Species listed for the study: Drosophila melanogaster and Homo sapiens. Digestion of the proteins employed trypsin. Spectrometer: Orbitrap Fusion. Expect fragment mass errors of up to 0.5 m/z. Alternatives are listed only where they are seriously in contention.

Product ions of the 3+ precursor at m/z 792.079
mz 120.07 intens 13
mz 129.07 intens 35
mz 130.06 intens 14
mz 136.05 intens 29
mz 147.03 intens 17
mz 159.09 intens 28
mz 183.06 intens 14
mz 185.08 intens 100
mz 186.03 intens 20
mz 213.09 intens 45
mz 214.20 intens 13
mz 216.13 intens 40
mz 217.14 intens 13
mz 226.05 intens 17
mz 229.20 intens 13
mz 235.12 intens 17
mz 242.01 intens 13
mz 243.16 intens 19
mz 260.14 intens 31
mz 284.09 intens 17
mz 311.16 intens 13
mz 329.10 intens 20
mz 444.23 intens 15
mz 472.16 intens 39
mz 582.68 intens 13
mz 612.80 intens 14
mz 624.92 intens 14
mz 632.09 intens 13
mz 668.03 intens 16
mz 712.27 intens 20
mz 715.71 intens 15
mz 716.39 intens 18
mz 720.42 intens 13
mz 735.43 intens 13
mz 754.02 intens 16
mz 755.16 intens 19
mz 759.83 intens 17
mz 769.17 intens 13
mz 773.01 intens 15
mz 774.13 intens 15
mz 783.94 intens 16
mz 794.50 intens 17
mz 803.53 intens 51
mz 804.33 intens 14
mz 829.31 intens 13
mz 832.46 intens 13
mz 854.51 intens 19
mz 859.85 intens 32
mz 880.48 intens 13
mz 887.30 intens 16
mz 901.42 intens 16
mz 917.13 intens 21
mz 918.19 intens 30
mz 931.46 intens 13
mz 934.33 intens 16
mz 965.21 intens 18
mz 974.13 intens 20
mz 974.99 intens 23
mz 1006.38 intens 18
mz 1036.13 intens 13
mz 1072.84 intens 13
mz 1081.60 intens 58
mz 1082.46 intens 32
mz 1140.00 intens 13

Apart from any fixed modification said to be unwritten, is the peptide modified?
The answer is no.

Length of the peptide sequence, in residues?
Its length is 21 residues.

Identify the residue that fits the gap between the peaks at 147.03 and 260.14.
Delta = 113.11; match: leucine or isoleucine (L/I) (residue mass 113.08).

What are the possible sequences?
VISQLDLPHSQQQALDEPDLK
Posterior probability: 0.99
Also possible: nothing close

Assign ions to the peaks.
y1-H2O 129.07 | y1 147.03 | a2 185.08 | b2 213.09 | y2-NH3 243.16 | y2 260.14 | y4 472.16 | y6 716.39 | y13(2+) 755.16 | y14(2+) 803.53 | y7 829.31 | y15(2+) 859.85 | b16(2+) 887.30 | y17(2+) 974.13 | y19(2+) 1081.60